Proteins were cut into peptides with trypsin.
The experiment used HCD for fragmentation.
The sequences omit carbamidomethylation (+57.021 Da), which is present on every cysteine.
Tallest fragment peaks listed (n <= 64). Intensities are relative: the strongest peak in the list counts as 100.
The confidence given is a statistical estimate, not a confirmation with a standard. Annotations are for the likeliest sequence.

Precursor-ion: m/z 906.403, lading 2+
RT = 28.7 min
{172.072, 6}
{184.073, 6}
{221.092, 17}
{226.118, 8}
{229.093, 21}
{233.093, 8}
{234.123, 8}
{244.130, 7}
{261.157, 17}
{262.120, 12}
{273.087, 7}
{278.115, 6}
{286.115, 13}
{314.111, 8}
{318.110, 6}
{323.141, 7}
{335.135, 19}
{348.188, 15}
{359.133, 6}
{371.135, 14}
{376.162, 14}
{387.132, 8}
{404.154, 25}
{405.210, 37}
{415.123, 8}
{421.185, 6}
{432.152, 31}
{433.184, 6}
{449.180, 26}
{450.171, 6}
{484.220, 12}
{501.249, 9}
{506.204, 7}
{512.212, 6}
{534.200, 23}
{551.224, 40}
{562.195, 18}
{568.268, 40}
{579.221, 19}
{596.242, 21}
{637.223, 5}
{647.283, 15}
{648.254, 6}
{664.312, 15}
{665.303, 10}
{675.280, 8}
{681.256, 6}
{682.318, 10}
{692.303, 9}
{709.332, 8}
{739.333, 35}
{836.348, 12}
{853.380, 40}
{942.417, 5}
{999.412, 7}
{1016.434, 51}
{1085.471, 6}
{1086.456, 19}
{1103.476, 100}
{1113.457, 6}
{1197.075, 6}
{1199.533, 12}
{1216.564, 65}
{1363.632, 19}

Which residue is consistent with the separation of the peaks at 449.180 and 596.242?
Gap 147.062: phenylalanine (F), residue mass 147.068.

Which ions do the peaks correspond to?
y2+ (261.157); y3+ (348.188); y4+ (405.210); y5+ (568.268); y6+ (682.318); y7+ (739.333); y8+ (853.380); y9+ (1016.434); y10+ (1103.476); y11+ (1216.564); y12+ (1363.632); b2+ (221.092); b3+ (335.135); b4+ (449.180); b5+ (596.242); b6+ (709.332); y2-NH3+ (244.130); y6-H2O+ (664.312); y8-NH3+ (836.348); y9-NH3+ (999.412); y10-H2O+ (1085.471); y10-NH3+ (1086.456); y11-NH3+ (1199.533); b3-NH3+ (318.110); b4-NH3+ (432.152); b5-NH3+ (579.221); b6-NH3+ (692.303); b10-NH3+ (1113.457); a4+ (421.185); int GN (172.072); int NN (229.093); int NF-CO (234.123); int NF (262.120); int YN (278.115); int GNN (286.115); int NNF (376.162); int GNNF (433.184)

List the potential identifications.
  YGNNFLSYNGNYGSNK - 99%